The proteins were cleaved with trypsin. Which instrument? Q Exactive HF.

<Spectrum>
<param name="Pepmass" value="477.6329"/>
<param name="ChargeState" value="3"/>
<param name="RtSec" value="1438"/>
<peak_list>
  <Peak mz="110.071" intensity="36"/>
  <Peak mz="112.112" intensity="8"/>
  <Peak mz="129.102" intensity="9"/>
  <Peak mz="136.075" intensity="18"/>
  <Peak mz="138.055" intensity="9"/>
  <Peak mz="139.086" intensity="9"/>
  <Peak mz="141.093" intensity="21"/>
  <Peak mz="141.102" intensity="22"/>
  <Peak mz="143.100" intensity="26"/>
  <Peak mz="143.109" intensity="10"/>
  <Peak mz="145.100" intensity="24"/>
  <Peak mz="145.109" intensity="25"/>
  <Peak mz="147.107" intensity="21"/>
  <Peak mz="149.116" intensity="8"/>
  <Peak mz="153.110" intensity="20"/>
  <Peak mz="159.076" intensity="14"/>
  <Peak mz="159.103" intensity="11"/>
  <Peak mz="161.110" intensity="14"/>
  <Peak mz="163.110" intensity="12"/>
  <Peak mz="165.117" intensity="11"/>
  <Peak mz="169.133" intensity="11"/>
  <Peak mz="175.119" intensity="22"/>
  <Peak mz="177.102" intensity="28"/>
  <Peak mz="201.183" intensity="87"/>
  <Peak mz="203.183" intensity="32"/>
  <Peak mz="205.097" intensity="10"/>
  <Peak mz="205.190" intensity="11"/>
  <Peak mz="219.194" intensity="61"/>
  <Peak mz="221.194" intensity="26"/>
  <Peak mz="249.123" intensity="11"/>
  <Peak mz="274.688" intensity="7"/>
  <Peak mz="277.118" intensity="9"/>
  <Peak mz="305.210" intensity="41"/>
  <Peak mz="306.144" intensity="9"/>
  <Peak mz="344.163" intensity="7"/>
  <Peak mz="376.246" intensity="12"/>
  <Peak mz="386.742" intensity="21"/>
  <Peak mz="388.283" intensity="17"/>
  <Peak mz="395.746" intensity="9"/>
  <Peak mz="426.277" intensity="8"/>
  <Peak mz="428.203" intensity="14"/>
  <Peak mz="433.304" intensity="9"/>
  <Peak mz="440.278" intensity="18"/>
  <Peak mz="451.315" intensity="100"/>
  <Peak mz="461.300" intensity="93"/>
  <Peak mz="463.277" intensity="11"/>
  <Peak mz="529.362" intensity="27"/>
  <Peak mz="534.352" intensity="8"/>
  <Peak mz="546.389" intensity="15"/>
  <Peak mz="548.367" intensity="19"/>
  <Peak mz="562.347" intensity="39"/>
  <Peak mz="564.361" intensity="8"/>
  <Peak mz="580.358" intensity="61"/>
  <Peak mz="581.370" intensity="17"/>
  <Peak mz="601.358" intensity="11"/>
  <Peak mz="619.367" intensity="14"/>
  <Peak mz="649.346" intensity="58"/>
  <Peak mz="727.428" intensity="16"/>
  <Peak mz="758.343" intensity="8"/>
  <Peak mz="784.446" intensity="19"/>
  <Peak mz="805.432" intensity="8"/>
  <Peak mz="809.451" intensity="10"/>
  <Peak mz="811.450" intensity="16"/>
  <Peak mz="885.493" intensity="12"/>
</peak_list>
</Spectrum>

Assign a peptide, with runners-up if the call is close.
LK(itraq8)TGFEK(itraq8) (99%)

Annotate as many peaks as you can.
451.315 [y1], 580.358 [y2], 727.428 [y3], 784.446 [y4], 885.493 [y5], 546.389 [b2], 433.304 [y1-H2O], 562.347 [y2-H2O], 529.362 [b2-NH3], 306.144 [int TGF], 305.210 [cleaved tag]

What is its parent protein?
Carbonic anhydrase (CFC21_035559, A0A9R1F6H0), residues 65 to 71 (shared; other genes: 8).

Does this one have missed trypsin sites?
1; cleavage was missed after K2.